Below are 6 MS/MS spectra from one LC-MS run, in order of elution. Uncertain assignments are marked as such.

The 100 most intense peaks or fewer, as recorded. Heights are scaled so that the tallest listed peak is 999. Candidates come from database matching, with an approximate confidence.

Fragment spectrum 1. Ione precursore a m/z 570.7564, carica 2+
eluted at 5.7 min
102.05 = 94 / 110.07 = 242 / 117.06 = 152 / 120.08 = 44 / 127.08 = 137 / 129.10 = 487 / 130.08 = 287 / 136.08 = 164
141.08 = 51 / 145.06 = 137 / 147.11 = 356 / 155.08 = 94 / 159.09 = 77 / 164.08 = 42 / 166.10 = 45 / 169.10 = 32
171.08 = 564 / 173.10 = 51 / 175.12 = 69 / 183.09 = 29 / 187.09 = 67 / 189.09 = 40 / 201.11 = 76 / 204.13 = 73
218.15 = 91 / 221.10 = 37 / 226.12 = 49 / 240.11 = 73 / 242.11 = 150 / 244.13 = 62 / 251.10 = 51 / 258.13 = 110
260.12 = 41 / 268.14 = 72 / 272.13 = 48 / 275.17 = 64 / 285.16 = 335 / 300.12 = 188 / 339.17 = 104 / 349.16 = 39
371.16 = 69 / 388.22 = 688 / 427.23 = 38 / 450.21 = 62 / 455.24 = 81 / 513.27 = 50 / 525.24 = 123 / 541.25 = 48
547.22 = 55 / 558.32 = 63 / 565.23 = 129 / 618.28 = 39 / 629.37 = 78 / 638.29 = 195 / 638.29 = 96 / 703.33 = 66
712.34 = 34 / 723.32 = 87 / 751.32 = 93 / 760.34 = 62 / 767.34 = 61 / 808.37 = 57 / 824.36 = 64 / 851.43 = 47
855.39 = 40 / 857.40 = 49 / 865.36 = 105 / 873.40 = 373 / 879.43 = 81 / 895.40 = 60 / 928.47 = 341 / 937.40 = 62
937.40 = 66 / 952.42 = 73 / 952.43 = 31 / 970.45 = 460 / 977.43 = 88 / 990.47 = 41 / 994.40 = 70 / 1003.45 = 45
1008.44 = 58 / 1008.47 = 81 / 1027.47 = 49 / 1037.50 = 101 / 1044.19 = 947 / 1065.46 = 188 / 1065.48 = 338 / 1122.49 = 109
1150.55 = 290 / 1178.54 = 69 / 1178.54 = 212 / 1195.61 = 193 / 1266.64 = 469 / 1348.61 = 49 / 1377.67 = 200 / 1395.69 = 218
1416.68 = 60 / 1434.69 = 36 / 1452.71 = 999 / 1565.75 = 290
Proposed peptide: [+26.0157]-HGQSEWNEK [very low, 35%]
Ions assigned: 102.05 imm(E), 110.07 imm(H), 147.11 y1, 164.08 b1, 221.10 b2, 349.16 b3, 547.22 b5-H2O, 565.23 b5, 723.32 a6, 751.32 b6, 865.36 b7, 977.43 y8, 994.40 b8

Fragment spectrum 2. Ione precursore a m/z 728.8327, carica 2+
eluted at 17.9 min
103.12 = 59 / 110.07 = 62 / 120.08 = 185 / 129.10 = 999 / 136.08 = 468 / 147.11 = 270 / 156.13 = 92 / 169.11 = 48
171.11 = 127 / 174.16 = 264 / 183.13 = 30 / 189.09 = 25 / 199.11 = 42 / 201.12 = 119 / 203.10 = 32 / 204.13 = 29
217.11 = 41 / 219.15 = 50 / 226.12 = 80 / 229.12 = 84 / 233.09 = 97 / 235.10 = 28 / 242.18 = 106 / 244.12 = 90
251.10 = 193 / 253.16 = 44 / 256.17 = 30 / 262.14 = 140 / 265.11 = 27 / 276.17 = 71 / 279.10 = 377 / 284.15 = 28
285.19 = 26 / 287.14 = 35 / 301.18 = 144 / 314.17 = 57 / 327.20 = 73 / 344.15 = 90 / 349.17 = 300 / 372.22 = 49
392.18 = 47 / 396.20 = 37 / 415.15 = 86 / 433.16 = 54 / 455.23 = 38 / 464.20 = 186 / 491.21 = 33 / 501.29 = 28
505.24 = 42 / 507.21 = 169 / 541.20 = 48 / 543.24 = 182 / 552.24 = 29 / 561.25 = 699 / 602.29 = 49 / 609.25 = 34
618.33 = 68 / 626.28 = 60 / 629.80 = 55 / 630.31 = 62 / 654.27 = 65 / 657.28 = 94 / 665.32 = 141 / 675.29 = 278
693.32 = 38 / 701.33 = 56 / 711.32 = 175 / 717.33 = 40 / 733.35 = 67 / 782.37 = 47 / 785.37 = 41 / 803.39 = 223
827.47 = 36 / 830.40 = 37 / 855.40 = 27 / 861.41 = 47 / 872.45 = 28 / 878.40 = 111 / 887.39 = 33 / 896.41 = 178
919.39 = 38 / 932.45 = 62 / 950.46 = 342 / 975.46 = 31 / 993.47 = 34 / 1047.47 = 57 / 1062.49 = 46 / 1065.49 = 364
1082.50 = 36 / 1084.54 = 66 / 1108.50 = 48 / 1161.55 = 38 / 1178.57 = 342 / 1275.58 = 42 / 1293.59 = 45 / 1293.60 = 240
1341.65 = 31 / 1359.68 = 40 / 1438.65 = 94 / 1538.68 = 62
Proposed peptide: YDLDFKNPN[+0.9840]SDK [high, 99%]
Ions assigned: 120.08 imm(F), 129.10 y1-H2O, 136.08 imm(Y), 147.11 y1, 201.12 internal-DL-CO, 229.12 internal-DL, 251.10 a2, 262.14 y2, 276.17 internal-FK, 279.10 b2, 344.15 internal-DLD, 349.17 y3, 392.18 b3, 415.15 internal-PN[+0.9840]SD, 455.23 internal-KNPN[+0.9840], 464.20 y4, 491.21 internal-DLDF, 505.24 internal-DFKN, 507.21 b4, 543.24 y5-H2O, 561.25 y5, 675.29 y6, 782.37 b6, 803.39 y7, 878.40 b7-H2O, 896.41 b7, 932.45 y8-H2O, 950.46 y8, 975.46 b8-H2O, 993.47 b8, 1047.47 y9-H2O, 1065.49 y9, 1108.50 b9, 1161.55 y10-NH3, 1178.57 y10, 1275.58 y11-H2O, 1293.59 y11

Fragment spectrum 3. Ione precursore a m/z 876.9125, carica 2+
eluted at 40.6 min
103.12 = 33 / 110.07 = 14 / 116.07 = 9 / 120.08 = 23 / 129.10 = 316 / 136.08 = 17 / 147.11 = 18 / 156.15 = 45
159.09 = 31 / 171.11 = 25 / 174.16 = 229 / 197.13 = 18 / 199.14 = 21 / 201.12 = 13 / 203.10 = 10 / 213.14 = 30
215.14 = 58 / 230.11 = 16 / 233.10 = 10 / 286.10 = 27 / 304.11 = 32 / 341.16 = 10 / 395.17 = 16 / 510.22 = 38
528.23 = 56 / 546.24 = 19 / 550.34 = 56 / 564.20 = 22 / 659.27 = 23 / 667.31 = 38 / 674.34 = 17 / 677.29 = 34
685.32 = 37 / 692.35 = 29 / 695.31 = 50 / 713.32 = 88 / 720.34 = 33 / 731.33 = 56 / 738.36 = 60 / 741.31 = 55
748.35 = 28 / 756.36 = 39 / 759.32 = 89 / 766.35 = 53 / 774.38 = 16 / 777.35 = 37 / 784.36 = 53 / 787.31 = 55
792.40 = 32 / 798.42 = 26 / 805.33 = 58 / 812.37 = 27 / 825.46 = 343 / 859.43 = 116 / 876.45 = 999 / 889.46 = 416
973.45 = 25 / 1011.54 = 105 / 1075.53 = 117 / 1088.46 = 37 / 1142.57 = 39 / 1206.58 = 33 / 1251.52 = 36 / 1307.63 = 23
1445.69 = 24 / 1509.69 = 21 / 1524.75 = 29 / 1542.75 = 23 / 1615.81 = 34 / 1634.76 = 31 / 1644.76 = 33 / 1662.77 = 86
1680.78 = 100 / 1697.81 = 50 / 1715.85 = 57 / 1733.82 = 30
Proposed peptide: EISDTMWPGQAM[+15.9949]TLR at M+1 [medium, 75%] / EISDTMWP[+15.9949]GQAMTLR at M+1 [very low, 10%]
Ions assigned, assuming the first: 159.09 imm(W), 215.14 a2, 286.10 internal-SDT-H2O, 304.11 internal-SDT, 528.23 b5-H2O, 546.24 b5, 659.27 b6-H2O, 677.29 b6, 792.40 y7, 825.46 y8-CH4SO, 889.46 y8, 1011.54 y9-CH4SO, 1075.53 y9, 1206.58 y10, 1307.63 y11, 1445.69 y13-CH4SO, 1509.69 y13

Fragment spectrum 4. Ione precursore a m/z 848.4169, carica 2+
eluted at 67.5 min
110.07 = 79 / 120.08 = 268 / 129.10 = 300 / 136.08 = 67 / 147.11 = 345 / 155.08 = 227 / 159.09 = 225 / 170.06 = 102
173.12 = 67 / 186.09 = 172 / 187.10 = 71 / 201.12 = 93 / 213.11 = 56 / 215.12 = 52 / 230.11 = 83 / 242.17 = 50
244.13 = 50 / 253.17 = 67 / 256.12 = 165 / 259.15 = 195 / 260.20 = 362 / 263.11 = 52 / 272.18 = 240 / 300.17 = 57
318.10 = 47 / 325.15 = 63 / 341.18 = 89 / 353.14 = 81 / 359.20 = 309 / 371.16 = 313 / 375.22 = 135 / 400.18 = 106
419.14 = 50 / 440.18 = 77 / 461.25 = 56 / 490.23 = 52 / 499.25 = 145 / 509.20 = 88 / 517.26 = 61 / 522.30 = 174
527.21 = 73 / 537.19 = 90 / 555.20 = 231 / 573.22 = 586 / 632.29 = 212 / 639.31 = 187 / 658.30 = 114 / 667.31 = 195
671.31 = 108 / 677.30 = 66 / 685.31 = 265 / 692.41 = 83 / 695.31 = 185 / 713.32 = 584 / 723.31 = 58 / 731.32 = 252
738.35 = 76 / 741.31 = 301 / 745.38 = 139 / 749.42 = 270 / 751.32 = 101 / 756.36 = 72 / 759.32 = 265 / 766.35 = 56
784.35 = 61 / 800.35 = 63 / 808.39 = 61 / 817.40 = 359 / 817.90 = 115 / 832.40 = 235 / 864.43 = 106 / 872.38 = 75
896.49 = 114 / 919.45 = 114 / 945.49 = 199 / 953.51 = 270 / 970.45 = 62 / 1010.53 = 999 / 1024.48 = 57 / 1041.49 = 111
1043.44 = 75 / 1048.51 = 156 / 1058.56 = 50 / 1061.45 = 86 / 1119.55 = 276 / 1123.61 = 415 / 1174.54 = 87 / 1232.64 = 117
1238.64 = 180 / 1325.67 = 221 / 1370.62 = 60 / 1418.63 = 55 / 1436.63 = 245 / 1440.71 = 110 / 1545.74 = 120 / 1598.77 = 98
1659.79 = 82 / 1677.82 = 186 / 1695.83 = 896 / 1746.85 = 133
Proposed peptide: PGTDSDIGGFGGLFDLK [high, 99%]
Ions assigned: 120.08 imm(F), 147.11 y1, 155.08 b2, 260.20 y2, 318.10 internal-DSD, 353.14 b4-H2O, 371.16 b4, 375.22 y3, 419.14 internal-TDSD, 440.18 b5-H2O, 522.30 y4, 555.20 b6-H2O, 573.22 b6, 749.42 y7, 800.35 b9, 896.49 y8, 953.51 y9, 1010.53 y10, 1043.44 b12-H2O, 1061.45 b12, 1123.61 y11, 1174.54 b13, 1238.64 y12, 1325.67 y13, 1418.63 b15-H2O, 1436.63 b15, 1440.71 y14, 1598.77 y16, 1695.83 prec

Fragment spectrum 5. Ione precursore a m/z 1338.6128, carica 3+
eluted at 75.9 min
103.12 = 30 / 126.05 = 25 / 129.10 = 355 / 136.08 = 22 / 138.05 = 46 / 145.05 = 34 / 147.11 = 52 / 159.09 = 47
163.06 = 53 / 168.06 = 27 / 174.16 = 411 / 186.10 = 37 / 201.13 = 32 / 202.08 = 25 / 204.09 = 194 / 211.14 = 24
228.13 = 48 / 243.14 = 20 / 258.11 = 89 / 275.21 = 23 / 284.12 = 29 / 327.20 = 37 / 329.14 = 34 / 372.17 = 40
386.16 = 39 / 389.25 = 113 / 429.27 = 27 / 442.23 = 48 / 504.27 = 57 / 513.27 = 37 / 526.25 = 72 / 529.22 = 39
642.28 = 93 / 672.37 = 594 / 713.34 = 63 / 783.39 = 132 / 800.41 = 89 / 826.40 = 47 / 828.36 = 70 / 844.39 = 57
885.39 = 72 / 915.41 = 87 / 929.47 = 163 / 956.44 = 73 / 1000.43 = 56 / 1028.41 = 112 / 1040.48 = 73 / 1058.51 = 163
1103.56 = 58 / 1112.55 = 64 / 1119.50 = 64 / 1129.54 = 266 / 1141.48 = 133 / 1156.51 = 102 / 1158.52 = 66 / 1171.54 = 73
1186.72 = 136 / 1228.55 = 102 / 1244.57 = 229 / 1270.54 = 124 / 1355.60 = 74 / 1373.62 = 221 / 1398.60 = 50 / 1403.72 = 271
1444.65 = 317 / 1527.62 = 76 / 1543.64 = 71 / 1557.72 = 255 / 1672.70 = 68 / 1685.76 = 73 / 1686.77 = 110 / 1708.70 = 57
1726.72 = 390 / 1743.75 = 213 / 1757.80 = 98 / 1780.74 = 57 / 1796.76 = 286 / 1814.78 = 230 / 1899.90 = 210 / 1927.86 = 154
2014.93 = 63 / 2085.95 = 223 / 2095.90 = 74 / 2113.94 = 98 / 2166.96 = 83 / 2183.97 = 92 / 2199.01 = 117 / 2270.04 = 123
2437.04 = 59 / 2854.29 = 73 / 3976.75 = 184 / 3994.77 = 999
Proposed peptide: QGWGDDEKELEQEQAAIADAAAELAEDAEEQPADNKK at M+1 [high, 99%]
Ions assigned: 129.10 y1-H2O, 147.11 y1, 159.09 imm(W), 243.14 internal-NK, 275.21 y2, 284.12 internal-PAD, 327.20 internal-AAIA, 329.14 internal-EQA, 372.17 b3, 386.16 internal-QEQ, 389.25 y3, 504.27 y4, 672.37 y6, 783.39 y7-NH3, 800.41 y7, 828.36 b14-NH3²⁺, 929.47 y8, 1028.41 b9-NH3, 1040.48 y9-H2O, 1058.51 y9, 1119.50 b21-H2O²⁺, 1129.54 y10, 1141.48 b10-NH3, 1158.52 b10, 1228.55 b23²⁺, 1244.57 y11, 1270.54 b11-NH3, 1355.60 y12-H2O, 1373.62 y12, 1398.60 b12-NH3, 1444.65 y13, 1527.62 b13-NH3, 1557.72 y14, 1672.70 b14, 1686.77 y15, 1726.72 b15-NH3, 1743.75 b15, 1757.80 y16, 1796.76 b16-H2O, 1814.78 b16, 1899.90 y18, 1927.86 b17, 2014.93 y19, 2085.95 y20, 2095.90 b19-H2O, 2113.94 b19, 2166.96 b20-H2O, 2199.01 y21, 2270.04 y22

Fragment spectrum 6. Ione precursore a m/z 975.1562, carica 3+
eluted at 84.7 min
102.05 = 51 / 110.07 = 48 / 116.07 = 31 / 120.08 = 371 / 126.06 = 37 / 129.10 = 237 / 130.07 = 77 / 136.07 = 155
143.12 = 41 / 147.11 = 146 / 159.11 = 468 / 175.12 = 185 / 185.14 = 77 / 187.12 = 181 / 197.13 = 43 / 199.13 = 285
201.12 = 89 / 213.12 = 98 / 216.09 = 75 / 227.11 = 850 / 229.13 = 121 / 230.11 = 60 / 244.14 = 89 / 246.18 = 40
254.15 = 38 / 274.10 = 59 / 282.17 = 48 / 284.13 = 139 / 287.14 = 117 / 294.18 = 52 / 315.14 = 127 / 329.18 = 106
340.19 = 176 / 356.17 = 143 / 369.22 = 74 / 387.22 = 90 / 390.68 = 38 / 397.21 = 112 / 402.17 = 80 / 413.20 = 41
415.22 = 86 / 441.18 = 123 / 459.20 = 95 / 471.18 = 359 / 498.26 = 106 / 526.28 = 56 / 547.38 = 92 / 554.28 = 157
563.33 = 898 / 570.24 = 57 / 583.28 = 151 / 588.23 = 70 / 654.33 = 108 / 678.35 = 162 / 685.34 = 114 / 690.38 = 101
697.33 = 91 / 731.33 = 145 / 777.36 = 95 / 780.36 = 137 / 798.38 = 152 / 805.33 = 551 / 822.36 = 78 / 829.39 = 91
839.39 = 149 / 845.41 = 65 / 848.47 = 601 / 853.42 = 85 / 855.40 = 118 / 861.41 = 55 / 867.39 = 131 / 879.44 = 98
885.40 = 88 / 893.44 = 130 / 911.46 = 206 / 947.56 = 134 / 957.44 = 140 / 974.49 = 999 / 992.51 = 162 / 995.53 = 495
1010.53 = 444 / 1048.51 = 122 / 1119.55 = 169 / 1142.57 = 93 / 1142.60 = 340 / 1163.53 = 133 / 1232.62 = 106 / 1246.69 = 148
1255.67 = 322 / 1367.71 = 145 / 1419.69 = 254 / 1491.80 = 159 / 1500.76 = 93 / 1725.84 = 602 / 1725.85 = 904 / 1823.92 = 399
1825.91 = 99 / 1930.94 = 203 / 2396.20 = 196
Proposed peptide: SVPEIGWN[+0.9840]TIVPEEDLFFGLDPYKR at M+1 [fairly high, 85%] / SVPEIGWNTIVPEEDLFFGLDPYKR at M+2 [very low, 5%]
Ions assigned, assuming the first: 102.05 imm(E), 120.08 imm(F), 136.07 imm(Y), 175.12 y1, 282.17 y4²⁺, 340.19 internal-PEI, 387.22 y6-H2O²⁺, 397.21 internal-PEIG, 413.20 b4, 498.26 y8²⁺, 526.28 b5, 563.33 y4, 583.28 internal-PEIGW, 678.35 y5, 848.47 y7, 867.39 b8-NH3, 995.53 y8, 1142.60 y9, 1255.67 y10, 1725.85 y14

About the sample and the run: The digest was prepared with trypsin.